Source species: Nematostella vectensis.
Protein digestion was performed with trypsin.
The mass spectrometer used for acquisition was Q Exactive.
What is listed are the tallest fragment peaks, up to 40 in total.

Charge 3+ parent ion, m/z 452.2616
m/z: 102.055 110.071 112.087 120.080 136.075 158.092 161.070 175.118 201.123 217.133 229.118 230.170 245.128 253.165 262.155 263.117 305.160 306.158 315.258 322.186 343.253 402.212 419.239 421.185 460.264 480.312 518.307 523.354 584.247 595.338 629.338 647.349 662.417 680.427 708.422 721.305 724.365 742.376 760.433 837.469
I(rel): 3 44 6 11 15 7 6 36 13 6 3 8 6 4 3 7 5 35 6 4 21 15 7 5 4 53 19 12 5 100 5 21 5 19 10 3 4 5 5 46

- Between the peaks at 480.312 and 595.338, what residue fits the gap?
  The residue matching the gap of 115.026 is aspartate (D), residue mass 115.027.

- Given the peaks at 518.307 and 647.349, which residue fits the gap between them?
  Observed 129.042, residue mass 129.043, matched to glutamate (E).

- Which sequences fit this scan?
  1. (+229.16)-LHDIEVPFR (prob. 99%)

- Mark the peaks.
    102.055 imm. E
  110.071 imm. H
  112.087 imm. R-NH3
  120.080 imm. F
  158.092 y1-NH3
  175.118 y1
  201.123 int DI-CO
  217.133 int PF-CO
  229.118 int DI
  230.170 tag ion
  245.128 int PF
  305.160 y2-NH3
  315.258 a1
  322.186 y2
  343.253 b1
  402.212 y3-NH3
  419.239 y3
  480.312 b2
  518.307 y4
  595.338 b3
  629.338 y5-H2O
  647.349 y5
  680.427 a4
  708.422 b4
  760.433 y6
  837.469 b5

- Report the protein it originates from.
  Uncharacterized protein (NEMVEDRAFT_v1g238064, A7RGF1), residues 266 to 274.

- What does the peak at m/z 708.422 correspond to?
  The ion at m/z 708.422 is b4, corresponding to the first 4 residues (LHDI), charge 1+.